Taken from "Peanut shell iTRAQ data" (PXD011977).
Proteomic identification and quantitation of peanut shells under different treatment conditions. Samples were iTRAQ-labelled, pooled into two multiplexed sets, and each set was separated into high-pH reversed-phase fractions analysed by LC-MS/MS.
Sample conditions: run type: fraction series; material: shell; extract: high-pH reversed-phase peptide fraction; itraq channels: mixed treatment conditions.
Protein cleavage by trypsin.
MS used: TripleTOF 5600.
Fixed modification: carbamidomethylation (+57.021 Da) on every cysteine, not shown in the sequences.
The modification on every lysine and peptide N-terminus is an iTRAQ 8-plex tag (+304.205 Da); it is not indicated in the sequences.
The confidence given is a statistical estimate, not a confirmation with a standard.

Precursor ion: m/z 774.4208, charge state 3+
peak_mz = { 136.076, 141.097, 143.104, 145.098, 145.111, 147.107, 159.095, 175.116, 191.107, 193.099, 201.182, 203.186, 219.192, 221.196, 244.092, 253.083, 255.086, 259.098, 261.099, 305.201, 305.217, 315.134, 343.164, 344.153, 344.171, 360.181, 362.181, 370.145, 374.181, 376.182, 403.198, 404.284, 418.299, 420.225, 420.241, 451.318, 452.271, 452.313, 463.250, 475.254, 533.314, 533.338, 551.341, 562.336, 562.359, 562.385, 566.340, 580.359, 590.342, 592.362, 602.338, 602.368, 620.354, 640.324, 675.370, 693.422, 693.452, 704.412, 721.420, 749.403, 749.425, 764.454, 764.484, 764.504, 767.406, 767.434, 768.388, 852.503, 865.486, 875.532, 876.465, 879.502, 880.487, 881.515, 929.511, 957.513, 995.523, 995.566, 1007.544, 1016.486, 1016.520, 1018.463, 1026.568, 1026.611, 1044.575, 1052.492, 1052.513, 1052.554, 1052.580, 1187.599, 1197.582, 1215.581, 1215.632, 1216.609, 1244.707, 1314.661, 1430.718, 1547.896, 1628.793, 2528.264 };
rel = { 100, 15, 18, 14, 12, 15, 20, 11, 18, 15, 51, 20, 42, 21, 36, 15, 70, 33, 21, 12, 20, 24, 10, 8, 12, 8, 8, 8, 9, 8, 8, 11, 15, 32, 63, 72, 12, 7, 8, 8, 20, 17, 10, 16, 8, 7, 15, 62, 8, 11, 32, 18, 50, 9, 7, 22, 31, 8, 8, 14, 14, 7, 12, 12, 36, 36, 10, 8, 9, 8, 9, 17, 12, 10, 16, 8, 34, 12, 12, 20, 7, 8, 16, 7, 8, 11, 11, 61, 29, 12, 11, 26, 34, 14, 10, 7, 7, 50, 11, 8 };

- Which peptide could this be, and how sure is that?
  DLSFLN[Deamidated]GYVDQAIEK (confidence 98%)

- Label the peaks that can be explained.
  136.076  Y immonium
420.241  b1
451.318  y1
533.314  b2
562.359  y2-H2O
580.359  y2
592.362  a3
602.338  b3-H2O
620.354  b3
693.452  y3
749.403  b4-H2O
764.484  y4
767.434  b4
995.523  b6
1052.554  b7
1215.632  b8
1628.793  b12

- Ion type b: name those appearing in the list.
  b1, b2, b3, b4, b6, b7, b8 and b12.

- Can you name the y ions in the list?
  y1, y2, y3 and y4.

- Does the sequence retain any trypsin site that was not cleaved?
  No missed cleavages.